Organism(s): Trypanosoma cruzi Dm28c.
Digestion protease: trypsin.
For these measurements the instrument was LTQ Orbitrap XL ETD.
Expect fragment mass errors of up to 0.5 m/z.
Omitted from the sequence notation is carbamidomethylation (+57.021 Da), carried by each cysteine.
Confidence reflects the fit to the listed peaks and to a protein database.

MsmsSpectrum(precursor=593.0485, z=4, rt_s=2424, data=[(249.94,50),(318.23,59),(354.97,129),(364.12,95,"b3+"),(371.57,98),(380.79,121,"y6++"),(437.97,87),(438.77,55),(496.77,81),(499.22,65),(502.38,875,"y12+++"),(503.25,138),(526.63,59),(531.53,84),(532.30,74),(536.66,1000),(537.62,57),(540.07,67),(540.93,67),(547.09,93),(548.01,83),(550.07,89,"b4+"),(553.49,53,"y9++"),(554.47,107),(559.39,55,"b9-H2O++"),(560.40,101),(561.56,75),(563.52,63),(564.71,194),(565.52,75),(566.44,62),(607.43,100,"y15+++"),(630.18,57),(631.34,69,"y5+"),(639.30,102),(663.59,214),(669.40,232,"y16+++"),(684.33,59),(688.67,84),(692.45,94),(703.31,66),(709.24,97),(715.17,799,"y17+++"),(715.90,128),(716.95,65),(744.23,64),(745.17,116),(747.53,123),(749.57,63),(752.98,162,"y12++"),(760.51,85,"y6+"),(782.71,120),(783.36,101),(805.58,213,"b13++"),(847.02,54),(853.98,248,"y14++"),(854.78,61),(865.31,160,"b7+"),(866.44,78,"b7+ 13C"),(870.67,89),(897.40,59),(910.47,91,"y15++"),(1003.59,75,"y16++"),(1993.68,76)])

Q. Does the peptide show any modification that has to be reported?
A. No, nothing to report.

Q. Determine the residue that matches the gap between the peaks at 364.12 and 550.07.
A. The residue matching the gap of 185.95 is tryptophan (W), residue mass 186.08.

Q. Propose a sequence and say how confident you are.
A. LLHWISDNRETEDEDQLKK
Posterior probability: 99%

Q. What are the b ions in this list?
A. b3, b4, b7 and b13.